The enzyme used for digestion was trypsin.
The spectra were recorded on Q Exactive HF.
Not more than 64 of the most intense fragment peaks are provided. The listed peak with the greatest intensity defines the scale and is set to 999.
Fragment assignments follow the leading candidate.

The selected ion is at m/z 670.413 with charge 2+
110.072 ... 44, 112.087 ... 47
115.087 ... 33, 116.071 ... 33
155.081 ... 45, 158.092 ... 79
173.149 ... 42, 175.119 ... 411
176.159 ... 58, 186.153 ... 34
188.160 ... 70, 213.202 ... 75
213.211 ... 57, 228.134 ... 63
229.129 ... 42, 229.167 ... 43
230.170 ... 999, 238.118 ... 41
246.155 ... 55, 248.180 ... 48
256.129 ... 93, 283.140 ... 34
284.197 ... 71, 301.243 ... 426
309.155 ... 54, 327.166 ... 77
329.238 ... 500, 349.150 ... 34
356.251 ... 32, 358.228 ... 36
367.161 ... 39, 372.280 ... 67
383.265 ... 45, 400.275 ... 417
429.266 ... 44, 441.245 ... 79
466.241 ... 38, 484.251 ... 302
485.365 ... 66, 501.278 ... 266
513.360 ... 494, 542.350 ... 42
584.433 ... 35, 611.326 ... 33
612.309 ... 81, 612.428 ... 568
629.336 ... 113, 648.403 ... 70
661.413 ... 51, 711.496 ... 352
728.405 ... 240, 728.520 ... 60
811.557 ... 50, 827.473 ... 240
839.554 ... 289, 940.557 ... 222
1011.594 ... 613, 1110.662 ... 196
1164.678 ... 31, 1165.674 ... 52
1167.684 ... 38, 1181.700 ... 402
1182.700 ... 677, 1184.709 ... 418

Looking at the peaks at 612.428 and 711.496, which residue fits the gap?
That is a gap of 99.068, so it matches valine (V) (residue mass 99.068).

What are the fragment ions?
112.087  immonium R-NH3
155.081  internal PG
158.092  y1-NH3
175.119  y1
228.134  internal VQ
229.129  y2-NH3
230.170  cleaved tag
238.118  internal PGT-H2O
246.155  y2
256.129  internal PGT
283.140  internal QPG
284.197  internal ALV
301.243  a1
327.166  internal PGTA
329.238  b1
372.280  a2
383.265  internal ALVV
400.275  b2
484.251  y5-NH3
485.365  a3
501.278  y5
513.360  b3
584.433  a4
611.326  y6-H2O
612.309  y6-NH3
612.428  b4
629.336  y6
661.413  p-H2O 2+
711.496  b5
728.405  y7
811.557  a6
827.473  y8
839.554  b6
940.557  y9
1011.594  y10

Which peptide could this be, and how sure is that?
(tmt)-VALVVQPGTAR - secure

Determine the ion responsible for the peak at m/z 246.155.
For m/z 246.155, the assignment is y2: the last 2 residues (AR), charge 1+.

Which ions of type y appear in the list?
y1, y2, y5, y6, y7, y8, y9 and y10.